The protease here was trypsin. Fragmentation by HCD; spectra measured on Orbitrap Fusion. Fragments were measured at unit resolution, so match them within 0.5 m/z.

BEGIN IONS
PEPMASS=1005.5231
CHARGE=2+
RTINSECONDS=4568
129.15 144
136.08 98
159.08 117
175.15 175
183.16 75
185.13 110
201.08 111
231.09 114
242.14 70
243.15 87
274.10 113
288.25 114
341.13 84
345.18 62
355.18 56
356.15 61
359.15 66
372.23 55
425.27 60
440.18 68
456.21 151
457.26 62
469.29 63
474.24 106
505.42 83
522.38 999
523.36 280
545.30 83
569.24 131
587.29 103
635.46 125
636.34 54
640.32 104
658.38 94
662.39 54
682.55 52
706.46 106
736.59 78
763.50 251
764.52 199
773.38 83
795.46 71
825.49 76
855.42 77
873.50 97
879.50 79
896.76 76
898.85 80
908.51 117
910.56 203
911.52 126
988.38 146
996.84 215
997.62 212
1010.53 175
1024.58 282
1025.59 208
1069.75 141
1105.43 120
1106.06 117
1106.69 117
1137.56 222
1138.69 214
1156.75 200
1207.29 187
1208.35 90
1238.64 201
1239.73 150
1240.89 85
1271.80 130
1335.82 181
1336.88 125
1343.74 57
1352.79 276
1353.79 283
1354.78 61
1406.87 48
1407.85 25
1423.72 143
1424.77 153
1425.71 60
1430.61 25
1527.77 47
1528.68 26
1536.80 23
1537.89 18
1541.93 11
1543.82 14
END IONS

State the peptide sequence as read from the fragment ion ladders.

Neutral precursor mass: 2009.032 Da, from m/z 1005.5231 at charge 2+.

The y-ion series, read from the C-terminus, with a start of 19.018 (water plus a proton):
y1 175.15: +156.13 = R
y3 425.27: +250.12 = perhaps C + F, or C + M(+15.99), or H + L/I, or S + Y (order unknown)
y4 522.38: +97.11 = P
y5 635.46: +113.08 = L/I
y6 706.46: +71.00 = A
y7 763.50: +57.04 = G
y8 910.56: +147.06 = F
y9 1024.58: +114.02 = N
y10 1137.56: +112.98 = L/I
y11 1238.64: +101.08 = T
y12 1352.79: +114.15 = N
y13 1423.72: +70.93 = A
y14 1536.80: +113.08 = L/I
From the last y ion to the whole peptide (MH+): 473.24 = unidentified residues

b series, reading in from the N-terminus, initial value a proton (1.007):
b2 201.08: +200.07 = perhaps A + E, or C + P, or L/I + S, or T + V (order unknown)
b4 359.15: +158.07 = perhaps A + S, or G + T (order unknown)
b5 474.24: +115.09 = D
b6 587.29: +113.05 = L/I
b7 658.38: +71.09 = A
b9 873.50: +215.12 = perhaps K/Q + S, or N + T (order unknown)

So far the sequence reads <200.07><158.07>DLANTLNFGALP<250.12>R, with masses in place of the unread parts. Any L could be I.

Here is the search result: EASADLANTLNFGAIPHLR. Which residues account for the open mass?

Gap 200.07 -> EA (200.080)
Gap 158.07 -> SA (158.069)
Gap 250.12 -> HL (250.143)
Calculated mass 2009.033 Da; observed 2009.032 Da.

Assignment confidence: 0.99
Annotation: 175.15: y1, 183.16: b2-H2O, 201.08: b2, 288.25: y2 or b3, 341.13: b4-H2O, 359.15: b4, 425.27: y3, 456.21: b5-H2O, 457.26: b5-H2O isotope, 474.24: b5, 505.42: y4-NH3, 522.38: y4, 523.36: y4 isotope, 569.24: b6-H2O or y10++, 587.29: b6, 635.46: y5, 636.34: y5 isotope, 640.32: b7-H2O, 658.38: b7, 706.46: y6, 763.50: y7, 855.42: b9-H2O, 873.50: b9, 910.56: y8, 911.52: y8 isotope, 996.84: prec-H2O++, 1024.58: y9, 1025.59: y9 isotope, 1137.56: y10, 1238.64: y11, 1239.73: y11 isotope, 1352.79: y12, 1353.79: y12 isotope, 1406.87: y13-NH3, 1407.85: y13-NH3 isotope, 1423.72: y13, 1424.77: y13 isotope, 1536.80: y14, 1537.89: y14 isotope